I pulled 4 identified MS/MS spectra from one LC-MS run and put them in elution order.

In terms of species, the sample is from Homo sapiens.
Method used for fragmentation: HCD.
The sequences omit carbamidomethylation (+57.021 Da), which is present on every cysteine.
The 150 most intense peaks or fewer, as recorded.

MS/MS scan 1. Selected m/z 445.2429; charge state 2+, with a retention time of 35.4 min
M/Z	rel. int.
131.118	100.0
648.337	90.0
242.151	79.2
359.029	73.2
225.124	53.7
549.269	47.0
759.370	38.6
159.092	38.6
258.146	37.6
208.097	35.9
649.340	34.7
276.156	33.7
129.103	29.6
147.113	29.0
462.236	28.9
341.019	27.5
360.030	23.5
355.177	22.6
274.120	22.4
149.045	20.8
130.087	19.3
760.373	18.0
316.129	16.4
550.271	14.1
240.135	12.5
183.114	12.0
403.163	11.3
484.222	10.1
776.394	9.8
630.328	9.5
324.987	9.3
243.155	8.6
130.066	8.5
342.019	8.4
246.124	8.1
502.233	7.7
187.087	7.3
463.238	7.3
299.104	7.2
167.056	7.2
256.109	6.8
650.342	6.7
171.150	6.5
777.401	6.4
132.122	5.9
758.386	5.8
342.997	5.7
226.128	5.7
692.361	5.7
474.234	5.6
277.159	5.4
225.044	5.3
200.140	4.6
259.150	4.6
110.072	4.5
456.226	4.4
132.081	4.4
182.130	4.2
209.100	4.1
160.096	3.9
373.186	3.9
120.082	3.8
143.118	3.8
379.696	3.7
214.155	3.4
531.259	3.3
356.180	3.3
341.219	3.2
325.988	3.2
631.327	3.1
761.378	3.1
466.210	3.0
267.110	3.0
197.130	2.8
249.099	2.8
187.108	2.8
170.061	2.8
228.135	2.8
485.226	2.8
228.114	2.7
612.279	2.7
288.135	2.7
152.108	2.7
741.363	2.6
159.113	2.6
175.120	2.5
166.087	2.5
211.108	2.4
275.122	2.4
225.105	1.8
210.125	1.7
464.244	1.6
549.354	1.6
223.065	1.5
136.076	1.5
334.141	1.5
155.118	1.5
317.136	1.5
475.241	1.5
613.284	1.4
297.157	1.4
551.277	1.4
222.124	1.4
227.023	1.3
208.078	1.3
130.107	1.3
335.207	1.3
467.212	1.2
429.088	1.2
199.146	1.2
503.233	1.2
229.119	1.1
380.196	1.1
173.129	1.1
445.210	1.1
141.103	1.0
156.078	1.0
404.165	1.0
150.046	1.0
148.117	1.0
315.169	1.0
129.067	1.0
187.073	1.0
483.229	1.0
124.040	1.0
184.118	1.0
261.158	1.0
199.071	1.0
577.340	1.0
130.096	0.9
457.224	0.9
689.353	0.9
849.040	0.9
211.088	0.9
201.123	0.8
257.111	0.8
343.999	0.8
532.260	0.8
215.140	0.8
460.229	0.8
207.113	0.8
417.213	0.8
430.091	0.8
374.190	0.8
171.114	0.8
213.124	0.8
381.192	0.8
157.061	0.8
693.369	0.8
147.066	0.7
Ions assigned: 147.113 y1+, 276.156 y2+, 462.236 y3+, 549.269 y4+, 648.337 y5+, 776.394 y6+, 242.151 b2+, 341.219 b3+, 129.103 y1-H2O+, 130.087 y1-NH3+, 258.146 y2-H2O+, 531.259 y4-H2O+, 630.328 y5-H2O+, 758.386 y6-H2O+, 759.370 y6-NH3+, 379.696 y6-H2O++, 225.124 b2-NH3+, 214.155 a2+, 159.113 internal VS-CO, 187.108 internal VS, 200.140 internal QV-CO, 228.135 internal QV, 246.124 internal SW-CO, 256.109 internal SW-H2O, 274.120 internal SW, 288.135 internal WE-CO, 297.157 internal QVS-H2O, 315.169 internal QVS, 316.129 internal WE, 355.177 internal VSW-H2O, 373.186 internal VSW, 403.163 internal SWE, 502.233 internal VSWE, 159.092 Imm-W, 148.117 y1+ isotope, 160.096 Imm-W isotope, 226.128 b2-NH3+ isotope, 243.155 b2+ isotope, 257.111 internal SW-H2O isotope, 259.150 y2-H2O+ isotope, 275.122 internal SW isotope, 277.159 y2+ isotope, 317.136 internal WE isotope, 356.180 internal VSW-H2O isotope, 374.190 internal VSW isotope, 380.196 y6-H2O++ isotope, 404.165 internal SWE isotope, 463.238 y3+ isotope, 464.244 y3+ 2nd isotope, 503.233 internal VSWE isotope, 532.260 y4-H2O+ isotope, 550.271 y4+ isotope, 551.277 y4+ 2nd isotope, 631.327 y5-H2O+ isotope, 649.340 y5+ isotope, 650.342 y5+ 2nd isotope, 760.373 y6-NH3+ isotope, 761.378 y6-NH3+ 2nd isotope, 777.401 y6+ isotope
Putative peptide: LQVSWEK
Probability correct: 99%
Other contenders: none close
Monoisotopic mass: 888.4705 Da

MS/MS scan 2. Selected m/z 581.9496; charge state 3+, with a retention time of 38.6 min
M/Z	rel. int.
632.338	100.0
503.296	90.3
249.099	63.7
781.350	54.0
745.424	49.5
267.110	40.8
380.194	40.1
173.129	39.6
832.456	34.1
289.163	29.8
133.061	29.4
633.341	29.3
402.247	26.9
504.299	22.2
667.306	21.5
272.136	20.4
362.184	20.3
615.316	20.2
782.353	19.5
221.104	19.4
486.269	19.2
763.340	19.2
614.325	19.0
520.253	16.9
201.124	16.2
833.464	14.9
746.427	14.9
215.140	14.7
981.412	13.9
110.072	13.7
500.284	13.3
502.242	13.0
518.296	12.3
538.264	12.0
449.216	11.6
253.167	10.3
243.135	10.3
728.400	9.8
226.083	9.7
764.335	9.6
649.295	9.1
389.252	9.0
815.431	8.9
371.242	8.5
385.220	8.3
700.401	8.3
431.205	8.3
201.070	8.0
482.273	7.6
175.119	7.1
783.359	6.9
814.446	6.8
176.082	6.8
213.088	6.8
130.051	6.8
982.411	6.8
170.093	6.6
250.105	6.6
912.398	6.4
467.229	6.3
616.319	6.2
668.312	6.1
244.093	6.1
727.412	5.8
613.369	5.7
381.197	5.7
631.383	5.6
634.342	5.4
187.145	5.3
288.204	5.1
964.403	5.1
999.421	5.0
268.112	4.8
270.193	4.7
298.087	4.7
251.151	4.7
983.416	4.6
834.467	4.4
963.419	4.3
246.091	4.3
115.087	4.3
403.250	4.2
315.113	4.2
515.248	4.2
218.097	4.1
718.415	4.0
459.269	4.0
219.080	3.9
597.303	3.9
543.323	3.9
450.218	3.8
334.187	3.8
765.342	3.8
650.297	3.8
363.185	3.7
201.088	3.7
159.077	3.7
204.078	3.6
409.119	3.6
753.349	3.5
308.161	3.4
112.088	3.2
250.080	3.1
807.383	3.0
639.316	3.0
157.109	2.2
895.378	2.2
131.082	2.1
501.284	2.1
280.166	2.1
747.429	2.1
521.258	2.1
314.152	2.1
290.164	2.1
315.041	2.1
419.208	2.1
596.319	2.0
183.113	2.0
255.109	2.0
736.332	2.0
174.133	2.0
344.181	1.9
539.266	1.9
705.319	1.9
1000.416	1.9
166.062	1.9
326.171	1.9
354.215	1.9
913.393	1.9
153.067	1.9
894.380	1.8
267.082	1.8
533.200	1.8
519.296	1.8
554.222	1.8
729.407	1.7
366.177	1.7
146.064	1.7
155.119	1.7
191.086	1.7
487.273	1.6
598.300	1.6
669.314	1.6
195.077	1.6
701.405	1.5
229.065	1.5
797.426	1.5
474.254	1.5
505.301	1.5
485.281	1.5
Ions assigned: 133.061 y1+, 289.163 y2+, 402.247 y3+, 503.296 y4+, 632.338 y5+, 745.424 y6+, 832.456 y7+, 639.316 y11++, 267.110 b2+, 380.194 b3+, 467.229 b4+, 538.264 b5+, 667.306 b6+, 781.350 b7+, 912.398 b8+, 999.421 b9+, 272.136 y2-NH3+, 385.220 y3-NH3+, 485.281 y4-H2O+, 486.269 y4-NH3+, 614.325 y5-H2O+, 615.316 y5-NH3+, 308.161 y5-NH3++, 727.412 y6-H2O+, 728.400 y6-NH3+, 814.446 y7-H2O+, 815.431 y7-NH3+, 249.099 b2-H2O+, 362.184 b3-H2O+, 449.216 b4-H2O+, 520.253 b5-H2O+, 649.295 b6-H2O+, 763.340 b7-H2O+, 894.380 b8-H2O+, 981.412 b9-H2O+, 131.082 internal SA-CO, 159.077 internal SA, 173.129 internal IS-CO, 183.113 internal IS-H2O, 187.145 internal TL-CO, 191.086 internal MS-CO, 201.070 internal MS-H2O, 201.088 internal AE, 201.124 internal IS, 215.140 internal TL, 218.097 internal NM-CO, 219.080 internal MS, 226.083 internal EN-H2O, 243.135 internal LE, 244.093 internal EN, 246.091 internal NM, 251.151 internal HI, 270.193 internal LR, 326.171 internal LET-H2O, 344.181 internal LET, 371.242 internal TLR, 500.284 internal ETLR, 110.072 Imm-H, 112.088 Imm-R-NH3, 174.133 internal IS-CO isotope, 250.105 b2-H2O+ isotope, 268.112 b2+ isotope, 290.164 y2+ isotope, 363.185 b3-H2O+ isotope, 381.197 b3+ isotope, 403.250 y3+ isotope, 450.218 b4-H2O+ isotope, 487.273 y4-NH3+ isotope, 501.284 internal ETLR isotope, 504.299 y4+ isotope, 505.301 y4+ 2nd isotope, 521.258 b5-H2O+ isotope, 539.266 b5+ isotope, 616.319 y5-NH3+ isotope, 633.341 y5+ isotope, 634.342 y5+ 2nd isotope, 650.297 b6-H2O+ isotope, 668.312 b6+ isotope, 669.314 b6+ 2nd isotope, 729.407 y6-NH3+ isotope, 746.427 y6+ isotope, 747.429 y6+ 2nd isotope, 782.353 b7+ isotope, 783.359 b7+ 2nd isotope, 833.464 y7+ isotope, 834.467 y7+ 2nd isotope, 913.393 b8+ isotope, 982.411 b9-H2O+ isotope, 983.416 b9-H2O+ 2nd isotope, 1000.416 b9+ isotope
Putative peptide: EHISAENMSLETLRN
Probability correct: 99%
Other contenders: none close
Monoisotopic mass: 1742.8257 Da

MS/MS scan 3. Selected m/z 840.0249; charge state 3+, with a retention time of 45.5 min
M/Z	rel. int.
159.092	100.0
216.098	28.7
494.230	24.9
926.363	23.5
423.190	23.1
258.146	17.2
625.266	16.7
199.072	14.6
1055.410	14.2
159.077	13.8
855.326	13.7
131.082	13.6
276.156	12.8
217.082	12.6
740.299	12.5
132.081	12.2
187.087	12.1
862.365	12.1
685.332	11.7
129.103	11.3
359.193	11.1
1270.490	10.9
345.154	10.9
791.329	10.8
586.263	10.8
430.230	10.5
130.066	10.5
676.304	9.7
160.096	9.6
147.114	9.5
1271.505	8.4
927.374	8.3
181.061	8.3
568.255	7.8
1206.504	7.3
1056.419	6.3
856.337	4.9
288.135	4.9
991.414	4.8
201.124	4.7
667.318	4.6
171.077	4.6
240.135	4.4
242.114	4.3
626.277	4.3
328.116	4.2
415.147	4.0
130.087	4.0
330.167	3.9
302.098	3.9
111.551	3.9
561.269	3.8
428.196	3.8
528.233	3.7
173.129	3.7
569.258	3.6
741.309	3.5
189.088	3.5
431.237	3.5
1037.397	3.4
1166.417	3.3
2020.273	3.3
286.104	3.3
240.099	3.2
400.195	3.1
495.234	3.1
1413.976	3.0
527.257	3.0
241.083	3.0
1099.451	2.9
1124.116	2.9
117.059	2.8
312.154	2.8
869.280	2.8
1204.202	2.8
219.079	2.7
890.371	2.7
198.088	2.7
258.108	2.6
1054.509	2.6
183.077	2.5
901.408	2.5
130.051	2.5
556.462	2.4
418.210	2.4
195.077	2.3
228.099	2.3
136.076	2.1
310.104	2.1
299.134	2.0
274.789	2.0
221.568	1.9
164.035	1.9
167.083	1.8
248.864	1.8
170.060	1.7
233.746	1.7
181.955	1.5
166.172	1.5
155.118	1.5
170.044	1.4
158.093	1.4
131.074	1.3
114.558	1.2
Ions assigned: 147.114 y1+, 276.156 y2+, 423.190 y3+, 494.230 y4+, 625.266 y5+, 740.299 y6+, 855.326 y7+, 926.363 y8+, 1055.410 y9+, 1270.490 y11+, 159.077 b2+, 345.154 b3+, 129.103 y1-H2O+, 130.087 y1-NH3+, 258.146 y2-H2O+, 359.193 y3-CH4SO+, 430.230 y4-CH4SO+, 561.269 y5-CH4SO+, 676.304 y6-CH4SO+, 862.365 y8-CH4SO+, 991.414 y9-CH4SO+, 1037.397 y9-H2O+, 1206.504 y11-CH4SO+, 791.329 y14-H2O++, 428.196 b4-H2O+, 586.263 b6-H2O+, 685.332 b7-H2O+, 901.408 b9-H2O+, 131.082 a2+, 173.129 internal TV-CO, 189.088 internal SE-CO, 198.088 internal SQ-H2O, 199.072 internal SE-H2O, 201.124 internal TV, 216.098 internal SQ, 217.082 internal SE, 219.079 internal AM[Oxidation], 240.099 internal QE-H2O, 258.108 internal QE, 288.135 internal WT, 302.098 internal ADD, 312.154 internal SEI-H2O, 330.167 internal SEI, 159.092 Imm-W, 160.096 Imm-W isotope, 431.237 y4-CH4SO+ isotope, 495.234 y4+ isotope, 741.309 y6+ isotope, 856.337 y7+ isotope, 927.374 y8+ isotope, 1056.419 y9+ isotope
Putative peptide: SAWTGTVSESEISQEADDMAM[Oxidation]EK
Probability correct: 99%
Other contenders: none close
Monoisotopic mass: 2517.0523 Da

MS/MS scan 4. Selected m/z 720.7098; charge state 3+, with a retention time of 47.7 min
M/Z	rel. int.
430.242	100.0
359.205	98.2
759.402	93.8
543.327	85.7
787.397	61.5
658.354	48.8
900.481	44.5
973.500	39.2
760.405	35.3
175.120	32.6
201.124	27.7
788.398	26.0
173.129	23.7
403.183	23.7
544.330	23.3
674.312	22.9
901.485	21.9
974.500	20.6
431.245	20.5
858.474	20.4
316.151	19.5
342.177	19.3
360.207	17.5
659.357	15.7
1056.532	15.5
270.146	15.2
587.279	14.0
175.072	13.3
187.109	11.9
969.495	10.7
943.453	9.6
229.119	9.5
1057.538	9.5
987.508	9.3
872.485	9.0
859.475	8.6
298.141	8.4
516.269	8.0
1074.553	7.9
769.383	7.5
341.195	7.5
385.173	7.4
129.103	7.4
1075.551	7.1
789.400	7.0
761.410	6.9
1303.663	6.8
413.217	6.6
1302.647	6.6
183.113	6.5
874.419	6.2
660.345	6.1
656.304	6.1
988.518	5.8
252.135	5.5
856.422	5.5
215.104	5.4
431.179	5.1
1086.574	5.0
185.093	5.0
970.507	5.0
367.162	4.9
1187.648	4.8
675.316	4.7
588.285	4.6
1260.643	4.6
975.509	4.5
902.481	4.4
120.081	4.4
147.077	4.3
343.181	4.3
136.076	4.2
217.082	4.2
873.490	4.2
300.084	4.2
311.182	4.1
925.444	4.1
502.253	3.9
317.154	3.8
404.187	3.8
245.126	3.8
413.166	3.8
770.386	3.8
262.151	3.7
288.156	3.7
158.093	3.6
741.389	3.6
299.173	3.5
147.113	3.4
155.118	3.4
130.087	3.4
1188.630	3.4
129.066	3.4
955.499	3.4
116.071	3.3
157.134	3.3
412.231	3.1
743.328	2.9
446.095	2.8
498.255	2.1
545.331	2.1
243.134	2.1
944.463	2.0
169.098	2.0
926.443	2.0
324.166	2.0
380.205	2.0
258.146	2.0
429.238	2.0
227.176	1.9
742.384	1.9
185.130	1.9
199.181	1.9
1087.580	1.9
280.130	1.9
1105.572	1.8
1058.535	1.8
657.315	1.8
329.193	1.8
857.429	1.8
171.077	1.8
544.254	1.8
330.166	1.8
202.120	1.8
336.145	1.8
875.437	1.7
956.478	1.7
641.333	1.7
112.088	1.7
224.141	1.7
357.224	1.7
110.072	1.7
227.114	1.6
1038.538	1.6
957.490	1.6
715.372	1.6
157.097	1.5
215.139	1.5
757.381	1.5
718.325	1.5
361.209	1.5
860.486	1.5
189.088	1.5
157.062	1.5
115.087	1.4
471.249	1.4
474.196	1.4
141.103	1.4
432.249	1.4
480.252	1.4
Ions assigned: 175.120 y1+, 262.151 y2+, 359.205 y3+, 430.242 y4+, 543.327 y5+, 658.354 y6+, 759.402 y7+, 380.205 y7++, 858.474 y8+, 973.500 y9+, 1086.574 y10+, 1260.643 y12+, 229.119 b2+, 900.481 b8+, 987.508 b9+, 1302.647 b12+, 158.093 y1-NH3+, 245.126 y2-NH3+, 341.195 y3-H2O+, 342.177 y3-NH3+, 412.231 y4-H2O+, 413.217 y4-NH3+, 641.333 y6-NH3+, 741.389 y7-H2O+, 742.384 y7-NH3+, 955.499 y9-H2O+, 956.478 y9-NH3+, 769.383 b7-H2O+, 969.495 b9-H2O+, 1056.532 b10-H2O+, 201.124 a2+, 141.103 internal AP-CO, 147.077 internal SS-CO, 157.062 internal SS-H2O, 157.097 internal PS-CO, 157.134 internal IA-CO, 169.098 internal AP, 175.072 internal SS, 185.093 internal PS, 185.130 internal IA, 187.109 internal DV-CO, 189.088 internal TD-CO, 199.181 internal II-CO, 215.104 internal DV, 217.082 internal TD, 227.176 internal II, 270.146 internal ISS-H2O, 288.156 internal ISS, 298.141 internal DSI-H2O, 316.151 internal DSI, 330.166 internal TDI, 403.183 internal SSLD, 429.238 internal DSII, 431.179 internal DDSI, 112.088 Imm-R-NH3, 317.154 internal DSI isotope, 343.181 y3-NH3+ isotope, 360.207 y3+ isotope, 361.209 y3+ 2nd isotope, 404.187 internal SSLD isotope, 431.245 y4+ isotope, 432.249 y4+ 2nd isotope, 544.330 y5+ isotope, 545.331 y5+ 2nd isotope, 659.357 y6+ isotope, 760.405 y7+ isotope, 761.410 y7+ 2nd isotope, 770.386 b7-H2O+ isotope, 859.475 y8+ isotope, 860.486 y8+ 2nd isotope, 901.485 b8+ isotope, 902.481 b8+ 2nd isotope, 957.490 y9-NH3+ isotope, 970.507 b9-H2O+ isotope, 974.500 y9+ isotope, 975.509 y9+ 2nd isotope, 988.518 b9+ isotope, 1057.538 b10-H2O+ isotope, 1058.535 b10-H2O+ 2nd isotope, 1087.580 y10+ isotope
Putative peptide: [Acetyl]-VSKDDSIISSLDVTDIAPSR
Probability correct: 99%
Other contenders: none close
Monoisotopic mass: 2159.0958 Da